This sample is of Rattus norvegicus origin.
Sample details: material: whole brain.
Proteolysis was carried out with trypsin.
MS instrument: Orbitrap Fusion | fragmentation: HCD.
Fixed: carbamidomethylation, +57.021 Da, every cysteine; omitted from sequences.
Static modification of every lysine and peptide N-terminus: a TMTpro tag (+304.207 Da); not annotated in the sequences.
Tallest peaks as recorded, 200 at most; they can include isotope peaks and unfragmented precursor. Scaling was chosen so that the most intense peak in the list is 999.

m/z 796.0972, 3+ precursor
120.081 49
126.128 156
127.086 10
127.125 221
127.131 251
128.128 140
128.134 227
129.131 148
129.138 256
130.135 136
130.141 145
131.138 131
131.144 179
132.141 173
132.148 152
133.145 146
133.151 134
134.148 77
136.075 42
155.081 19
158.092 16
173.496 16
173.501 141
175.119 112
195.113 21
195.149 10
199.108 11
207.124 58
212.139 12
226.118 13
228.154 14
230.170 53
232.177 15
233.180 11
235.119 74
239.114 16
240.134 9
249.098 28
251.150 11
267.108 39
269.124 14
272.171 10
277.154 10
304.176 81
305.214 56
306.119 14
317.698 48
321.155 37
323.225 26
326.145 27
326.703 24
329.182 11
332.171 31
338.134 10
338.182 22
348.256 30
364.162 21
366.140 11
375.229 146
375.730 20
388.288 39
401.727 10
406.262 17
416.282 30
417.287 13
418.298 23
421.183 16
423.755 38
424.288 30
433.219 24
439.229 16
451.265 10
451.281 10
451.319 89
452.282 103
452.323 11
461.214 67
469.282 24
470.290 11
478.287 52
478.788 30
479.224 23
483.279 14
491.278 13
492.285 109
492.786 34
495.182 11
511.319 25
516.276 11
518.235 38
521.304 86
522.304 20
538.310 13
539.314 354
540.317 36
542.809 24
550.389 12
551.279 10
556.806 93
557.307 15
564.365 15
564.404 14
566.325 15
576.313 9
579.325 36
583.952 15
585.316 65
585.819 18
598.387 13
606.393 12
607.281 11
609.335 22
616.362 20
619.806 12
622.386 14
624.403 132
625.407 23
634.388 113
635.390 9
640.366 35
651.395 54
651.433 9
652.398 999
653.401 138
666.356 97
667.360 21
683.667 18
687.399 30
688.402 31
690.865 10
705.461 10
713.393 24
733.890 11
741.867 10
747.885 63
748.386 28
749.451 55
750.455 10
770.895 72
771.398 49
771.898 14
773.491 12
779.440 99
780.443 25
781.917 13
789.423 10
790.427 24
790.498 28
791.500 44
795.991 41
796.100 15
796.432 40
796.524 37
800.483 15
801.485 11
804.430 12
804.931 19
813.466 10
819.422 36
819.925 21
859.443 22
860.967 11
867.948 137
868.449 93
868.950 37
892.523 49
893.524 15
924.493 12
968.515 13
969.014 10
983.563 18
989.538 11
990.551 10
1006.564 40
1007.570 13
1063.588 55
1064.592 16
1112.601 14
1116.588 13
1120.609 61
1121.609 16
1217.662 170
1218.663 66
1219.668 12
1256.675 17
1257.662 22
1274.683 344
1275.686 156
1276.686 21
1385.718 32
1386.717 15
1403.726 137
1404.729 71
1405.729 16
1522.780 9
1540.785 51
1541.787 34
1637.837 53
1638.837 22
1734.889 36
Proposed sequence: FSLPPHEGPGGNLLSGALYR [high]
Precursor error: -2.8 ppm | Explained intensity: 82% | Backbone bonds with an ion: 18 of 19 | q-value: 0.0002
Peaks accounted for:
175.12	y1
338.18	y2
451.27	y3
579.33	y5
666.36	y6
779.44	y7
892.52	y8
1006.56	y9
1063.59	y10
1120.61	y11
1217.66	y12
609.34	y12^2
1274.68	y13
1403.73	y14
1540.79	y15
770.90	y15^2
1637.84	y16
819.42	y16^2
1734.89	y17
867.95	y17^2
924.49	y18^2
452.28	b1
539.31	b2
652.40	b3
749.45	b4
983.56	b6
492.29	b6^2
1112.60	b7
556.81	b7^2
585.32	b8^2
690.87	b11^2
747.89	b12^2
804.43	b13^2
860.97	b14^2
968.52	b17^2
158.09	y1-17
321.16	y2-17
989.54	y9-17
1256.68	y13-18
1257.66	y13-17
1385.72	y14-18
1522.78	y15-18
859.44	y17-17^2
521.30	b2-18
634.39	b3-18
483.28	b6-18^2
576.31	b8-18^2
424.29	a1
511.32	a2
624.40	a3
790.43	parent-17^3
796.10	parent^3
127.09	internal GP-28
155.08	internal GP
195.11	internal PP
207.12	internal PH-28
235.12	internal PH
239.11	internal HE-28
249.10	internal HE-18
267.11	internal HE
269.12	internal GPGG
277.15	internal LY
326.15	internal PGGN
329.18	internal LSGA
332.17	internal PPH
364.16	internal PHE
421.18	internal PHEG
439.23	internal PGGNL
461.21	internal PPHE
518.24	internal PPHEG
120.08	imm F
136.08	imm Y
305.21	whole tag
126.13	tag reporter
127.13	tag reporter
127.13	tag reporter
128.13	tag reporter
128.13	tag reporter
129.13	tag reporter
129.14	tag reporter
130.14	tag reporter
130.14	tag reporter
131.14	tag reporter
131.14	tag reporter
132.14	tag reporter
132.15	tag reporter
133.15	tag reporter
133.15	tag reporter
134.15	tag reporter
492.79	b6^2 13C
522.30	b2-18 13C
540.32	b2 13C
557.31	b7^2 13C
585.82	b8^2 13C
625.41	a3 13C
635.39	b3-18 13C
653.40	b3 13C
667.36	y6 13C
748.39	b12^2 13C
750.46	b4 13C
771.40	y15^2 13C
771.90	y15^2 13C2
780.44	y7 13C
796.43	parent^3 13C
804.93	b13^2 13C
819.93	y16^2 13C
868.45	y17^2 13C
868.95	y17^2 13C2
893.52	y8 13C
969.01	b17^2 13C
1007.57	y9 13C
1064.59	y10 13C
1121.61	y11 13C
1218.66	y12 13C
1219.67	y12 13C2
1275.69	y13 13C
1276.69	y13 13C2
1386.72	y14-18 13C
1404.73	y14 13C
1405.73	y14 13C2
1541.79	y15 13C
1638.84	y16 13C